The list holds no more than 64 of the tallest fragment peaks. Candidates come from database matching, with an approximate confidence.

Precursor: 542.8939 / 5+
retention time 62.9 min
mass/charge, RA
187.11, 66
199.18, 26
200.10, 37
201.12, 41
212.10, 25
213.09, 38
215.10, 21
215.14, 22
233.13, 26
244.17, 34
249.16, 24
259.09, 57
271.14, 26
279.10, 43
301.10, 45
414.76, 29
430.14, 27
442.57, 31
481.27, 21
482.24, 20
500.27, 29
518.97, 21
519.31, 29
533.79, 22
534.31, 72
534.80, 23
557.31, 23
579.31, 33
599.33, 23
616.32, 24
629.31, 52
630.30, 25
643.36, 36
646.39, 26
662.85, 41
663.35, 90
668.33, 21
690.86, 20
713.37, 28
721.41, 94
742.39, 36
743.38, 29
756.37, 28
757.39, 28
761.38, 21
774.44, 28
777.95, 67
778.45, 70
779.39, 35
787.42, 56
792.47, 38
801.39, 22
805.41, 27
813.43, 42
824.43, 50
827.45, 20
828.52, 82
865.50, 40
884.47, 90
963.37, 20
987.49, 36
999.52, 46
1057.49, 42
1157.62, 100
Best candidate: VKE[+57.0215]TTYYDVLGVKPNATQEELKK [doubtful]; or [+57.0215]-VKETTYYDVLGVKPNATQEELKK [doubtful]; or VK[+57.0215]ETTYYDVLGVKPNATQEELKK [doubtful]
Ion assignments, taking the likeliest candidate: y(5) 646.39; y(6) 774.44; y(10) 1157.62; y(10)(2+) 579.31; y(11)(2+) 643.36; y(13)(2+) 721.41; y(13)(3+) 481.27; y(14)(2+) 777.95; y(14)(3+) 518.97; b(5) 616.32; b(6) 779.39; b(8) 1057.49; b(12)(2+) 713.37; b(6)-H2O 761.38; y(14)(3+) iso1 519.31; y(14)(2+) iso1 778.45

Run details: Organism: Homo sapiens. Sample conditions: material: cells; extract: anti-Flag immunoprecipitation. Enzyme: trypsin. Acquisition: HCD on Q Exactive HF.